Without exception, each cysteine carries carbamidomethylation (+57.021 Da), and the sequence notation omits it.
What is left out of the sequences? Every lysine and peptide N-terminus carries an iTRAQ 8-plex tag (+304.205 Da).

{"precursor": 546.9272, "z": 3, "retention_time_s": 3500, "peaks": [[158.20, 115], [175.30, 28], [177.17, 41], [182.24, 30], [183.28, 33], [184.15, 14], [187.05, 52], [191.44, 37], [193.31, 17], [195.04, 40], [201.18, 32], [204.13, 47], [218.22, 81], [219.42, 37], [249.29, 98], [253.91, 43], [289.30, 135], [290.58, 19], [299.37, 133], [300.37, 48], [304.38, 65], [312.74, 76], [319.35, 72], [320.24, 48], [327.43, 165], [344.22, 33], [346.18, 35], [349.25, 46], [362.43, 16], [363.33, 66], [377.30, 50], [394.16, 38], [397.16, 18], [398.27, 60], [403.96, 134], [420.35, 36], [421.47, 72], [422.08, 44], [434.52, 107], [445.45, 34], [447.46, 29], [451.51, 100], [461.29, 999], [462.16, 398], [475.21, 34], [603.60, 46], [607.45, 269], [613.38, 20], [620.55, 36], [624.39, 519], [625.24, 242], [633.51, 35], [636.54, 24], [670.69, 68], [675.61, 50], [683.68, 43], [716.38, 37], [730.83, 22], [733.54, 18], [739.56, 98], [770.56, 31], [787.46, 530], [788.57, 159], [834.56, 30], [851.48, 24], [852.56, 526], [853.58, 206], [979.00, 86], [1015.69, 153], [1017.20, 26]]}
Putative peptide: DFDGIYYGDNR
Reliability: confident, 99%
Modifications: only the fixed ones
Calculated monoisotopic mass: 1637.7629 Da
Precursor mass error: -1.9 ppm
Bonds covered: 7 of 10
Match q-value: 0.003
Neutral mass: 1637.760 Da
Order not shown by the fragments: F2-G4, G8-D9
Peak annotations:
mz,ion
158.20,y1-NH3
175.30,y1
289.30,y2
312.74,y5(2+)
420.35,b1
461.29,y4
462.16,y4+i
607.45,y5-NH3
624.39,y5
625.24,y5+i
739.56,b4
787.46,y6
788.57,y6+i
834.56,b5-H2O
852.56,b5
853.58,b5+i
1015.69,b6

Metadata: The sample derives from Rattus rattus. Recorded for this sample: material: INS-1E insulinoma cells; strain: INS-1E. Protein cleavage by trypsin. Spectra were recorded on LTQ Orbitrap Velos using CID fragmentation. Expect fragment mass errors of up to 0.5 m/z.